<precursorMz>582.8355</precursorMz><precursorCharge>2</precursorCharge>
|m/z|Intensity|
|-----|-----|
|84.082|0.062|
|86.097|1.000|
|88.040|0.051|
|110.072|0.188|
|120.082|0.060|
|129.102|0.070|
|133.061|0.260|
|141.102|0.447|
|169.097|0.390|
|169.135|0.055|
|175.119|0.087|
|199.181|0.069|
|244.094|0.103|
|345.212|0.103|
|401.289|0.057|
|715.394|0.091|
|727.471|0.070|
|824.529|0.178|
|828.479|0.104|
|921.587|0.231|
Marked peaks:
  84.082 imm(K-NH3)
  86.097 imm(L/I)
  88.040 a1
  129.102 y1-H2O
  244.094 b2
  727.471 y7
  824.529 y8
  921.587 y9
Potential peptides:
1) DQPPPVLIGTK, probability 0.90
Chemical formula: C53H89N13O16; Theoretical neutral mass: 1163.6550 Da; Mass error: +1.2 ppm; Matched intensity: 48%; Bond coverage: 3 of 10; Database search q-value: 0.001; Order taken from the database: D1-Q2, P5-K11

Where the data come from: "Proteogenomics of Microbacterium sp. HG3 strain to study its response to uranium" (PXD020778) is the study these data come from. Organism: Microbacterium sp. Proteolysis was carried out with trypsin. Acquired on Q Exactive HF.